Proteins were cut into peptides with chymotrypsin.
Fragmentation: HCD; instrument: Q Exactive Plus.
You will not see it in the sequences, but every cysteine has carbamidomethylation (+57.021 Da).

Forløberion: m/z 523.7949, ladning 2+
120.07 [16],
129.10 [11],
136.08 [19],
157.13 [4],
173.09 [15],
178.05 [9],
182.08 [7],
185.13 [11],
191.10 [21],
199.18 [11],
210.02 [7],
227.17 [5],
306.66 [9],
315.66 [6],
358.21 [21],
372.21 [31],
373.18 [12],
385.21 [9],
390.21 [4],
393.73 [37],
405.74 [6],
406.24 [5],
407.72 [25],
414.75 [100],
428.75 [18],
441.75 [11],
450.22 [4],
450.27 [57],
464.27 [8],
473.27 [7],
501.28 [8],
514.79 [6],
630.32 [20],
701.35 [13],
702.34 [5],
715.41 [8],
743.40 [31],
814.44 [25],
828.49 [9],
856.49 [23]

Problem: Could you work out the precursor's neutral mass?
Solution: 1045.575 Da, i.e. (m/z − 1.00728) × 2.

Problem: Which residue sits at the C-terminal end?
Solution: Residue: threonine (T).

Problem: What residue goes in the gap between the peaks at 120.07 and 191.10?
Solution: Difference 71.03, in line with alanine (A) (residue mass 71.04).

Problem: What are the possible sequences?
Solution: RTDKELIAT (prob. 99%)

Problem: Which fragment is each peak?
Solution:
120.07,y_1
173.09,y_2-H2O
191.10,y_2
306.66,b_5-H2O^2
315.66,b_5^2
372.21,b_6^2
373.18,b_3
428.75,b_7^2
464.27,b_8^2
501.28,b_4
514.79,parent-H2O^2
630.32,b_5
715.41,a_6
743.40,b_6
828.49,a_7
856.49,b_7

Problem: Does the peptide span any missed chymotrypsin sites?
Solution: 1: after L6.